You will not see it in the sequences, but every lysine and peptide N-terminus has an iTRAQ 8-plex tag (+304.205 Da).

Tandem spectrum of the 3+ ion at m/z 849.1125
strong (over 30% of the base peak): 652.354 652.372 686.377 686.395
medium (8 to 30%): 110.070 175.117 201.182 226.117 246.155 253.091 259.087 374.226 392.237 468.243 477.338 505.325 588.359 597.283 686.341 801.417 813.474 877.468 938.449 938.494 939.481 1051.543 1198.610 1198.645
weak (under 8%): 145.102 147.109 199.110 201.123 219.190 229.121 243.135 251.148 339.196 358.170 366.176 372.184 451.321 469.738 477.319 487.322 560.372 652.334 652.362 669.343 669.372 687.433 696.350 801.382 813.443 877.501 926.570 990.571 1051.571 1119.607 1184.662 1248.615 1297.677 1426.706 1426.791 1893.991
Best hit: SIM[+15.9949]PQIEEVFLHDPTIEAR
Match confidence: 99%
Alternatives: none close
Chemical formula: C106[13C]7H181N28[15N]O35S; Intensity explained: 60%; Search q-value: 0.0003; Protein's organism: Thermococcus eurythermalis; Residues whose order the peaks leave open: P4-Q5, P14-E17
Assignments: {"686.377": "y6", "505.325": "b2", "246.155": "y2", "588.359": "b3-CH4SO", "226.117": "internal PQ", "801.417": "y7", "392.237": "b1", "253.091": "internal HD", "1198.610": "y10", "938.449": "y8", "938.494": "y16-H2O++", "175.117": "y1", "1051.543": "y9", "468.243": "internal PQIE", "110.070": "immonium H", "597.283": "internal PQIEE", "813.474": "b5-CH4SO", "877.468": "b5", "477.338": "a2", "1297.677": "y11", "990.571": "b6", "469.738": "y8++", "366.176": "internal LHD", "1893.991": "y16", "251.148": "internal LH", "1426.706": "y12", "1248.615": "b8", "1119.607": "b7", "487.322": "b2-H2O", "358.170": "y3-NH3", "696.350": "internal PQIEEV", "669.343": "y6-NH3", "652.362": "b3"}

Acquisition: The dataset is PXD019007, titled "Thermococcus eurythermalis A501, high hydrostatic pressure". Origin (species): Thermococcus eurythermalis. Quantitative proteomics of the hyperthermophilic, piezophilic archaeon Thermococcus eurythermalis A501 under extreme stresses, here high hydrostatic pressure. Cells grown at 40 MPa (at 85°C and 95°C) were compared with the optimal condition (85°C, pH 7, 2.3% NaCl, 10 MPa), using quadruplicate cultures and 8-plex iTRAQ labelling. The sample: strain: A501; material: cells; medium: Thermococcales rich medium; genome: CP008887-CP008888. enzyme=trypsin. Spectra were acquired on TripleTOF 5600.